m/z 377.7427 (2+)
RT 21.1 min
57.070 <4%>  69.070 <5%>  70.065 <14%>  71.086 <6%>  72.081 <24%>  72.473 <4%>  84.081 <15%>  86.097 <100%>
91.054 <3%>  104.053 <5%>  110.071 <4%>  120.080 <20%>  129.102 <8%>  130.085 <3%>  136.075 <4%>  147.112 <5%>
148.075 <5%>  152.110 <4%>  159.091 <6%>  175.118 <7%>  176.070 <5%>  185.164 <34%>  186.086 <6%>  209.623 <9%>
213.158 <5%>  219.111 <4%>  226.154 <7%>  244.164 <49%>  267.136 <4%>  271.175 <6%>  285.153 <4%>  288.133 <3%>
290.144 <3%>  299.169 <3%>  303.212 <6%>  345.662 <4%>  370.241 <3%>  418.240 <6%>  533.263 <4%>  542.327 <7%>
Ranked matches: {"IVGGAIPK": "good, 90%"}
Precursor mass error: -5.3 ppm; Bonds covered: 3 of 7; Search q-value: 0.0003; Source protein: Elongation factor G (fusA, A0A0K2G9I2); Protein positions: 528-535; Precursor neutral mass: 753.471 Da
Labelled peaks:
immonium L/I	86.097
y2	244.164
a2	185.164
immonium V	72.081
immonium K-NH3	84.081
immonium P	70.065
y1-H2O	129.102
y6	542.327
y2-H2O	226.154
int GGA	186.086
b2	213.158
y1	147.112
int VGGA	285.153
int GGAI	299.169
y1-NH3	130.085

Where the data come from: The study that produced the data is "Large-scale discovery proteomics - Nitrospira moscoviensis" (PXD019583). Taxon: Nitrospira moscoviensis. Experimental condition: run type: fraction series; strain: M-1; genome: NZ_CP011801.1; material: cells; medium: NOB mineral salts medium with nitrite; setting: membrane bioreactor, steady state; extract: soluble protein fraction, high pH reversed-phase fractionated; fraction: high pH fraction 4. Digestion of the proteins employed trypsin. Analysis was carried out on Q Exactive.